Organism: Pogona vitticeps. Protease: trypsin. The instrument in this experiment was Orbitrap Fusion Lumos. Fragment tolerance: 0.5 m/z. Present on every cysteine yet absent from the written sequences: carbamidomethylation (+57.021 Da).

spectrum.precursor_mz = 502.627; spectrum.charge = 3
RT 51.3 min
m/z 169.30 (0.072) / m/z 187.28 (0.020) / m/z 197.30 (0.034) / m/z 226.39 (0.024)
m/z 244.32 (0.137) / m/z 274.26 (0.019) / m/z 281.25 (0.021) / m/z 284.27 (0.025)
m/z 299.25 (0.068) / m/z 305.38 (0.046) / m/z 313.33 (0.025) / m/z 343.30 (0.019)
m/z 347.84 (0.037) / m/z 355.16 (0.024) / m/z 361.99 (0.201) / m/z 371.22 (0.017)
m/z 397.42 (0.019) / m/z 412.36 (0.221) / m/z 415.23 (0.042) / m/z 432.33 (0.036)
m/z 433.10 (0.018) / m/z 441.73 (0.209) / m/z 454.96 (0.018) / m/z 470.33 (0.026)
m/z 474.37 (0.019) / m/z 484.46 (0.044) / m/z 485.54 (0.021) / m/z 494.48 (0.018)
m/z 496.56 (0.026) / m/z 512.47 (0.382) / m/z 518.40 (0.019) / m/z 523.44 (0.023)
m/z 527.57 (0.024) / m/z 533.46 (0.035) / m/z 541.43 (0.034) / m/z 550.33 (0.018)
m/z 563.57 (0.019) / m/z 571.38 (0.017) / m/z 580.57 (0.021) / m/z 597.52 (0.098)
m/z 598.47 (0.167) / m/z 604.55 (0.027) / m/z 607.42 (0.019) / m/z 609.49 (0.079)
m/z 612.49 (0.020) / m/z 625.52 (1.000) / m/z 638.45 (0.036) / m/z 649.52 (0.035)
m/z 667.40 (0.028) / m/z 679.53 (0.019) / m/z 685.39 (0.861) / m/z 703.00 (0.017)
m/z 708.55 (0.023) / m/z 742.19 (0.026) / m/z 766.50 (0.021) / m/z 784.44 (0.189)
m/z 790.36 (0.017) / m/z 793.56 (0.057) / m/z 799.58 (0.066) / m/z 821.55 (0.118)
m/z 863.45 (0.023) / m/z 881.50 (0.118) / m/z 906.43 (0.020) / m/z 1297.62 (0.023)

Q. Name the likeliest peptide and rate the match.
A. LRLEIPVSGEPAPK 99%

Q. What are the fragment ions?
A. 244.32 y2 | 412.36 y4 | 541.43 y5 | 598.47 y6 | 685.39 y7 | 784.44 y8 | 881.50 y9 | 441.73 y9 2+ | 512.47 b4 | 625.52 b5 | 313.33 b5 2+ | 361.99 b6 2+ | 821.55 b7 | 523.44 y5-H2O | 667.40 y7-H2O | 766.50 y8-H2O | 432.33 y9-H2O 2+ | 484.46 a4 | 597.52 a5

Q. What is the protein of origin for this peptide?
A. Myosin-binding protein C, slow-type isoform X1 (MYBPC1, A0A6J0U5T7), residues 593 to 606.

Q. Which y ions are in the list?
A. y2, y4, y5, y6, y7, y8 and y9.

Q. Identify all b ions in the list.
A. b4, b5, b6 and b7.

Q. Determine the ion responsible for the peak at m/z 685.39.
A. The ion y7 gives the peak at m/z 685.39; it corresponds to the last 7 residues (SGEPAPK), charge 1+.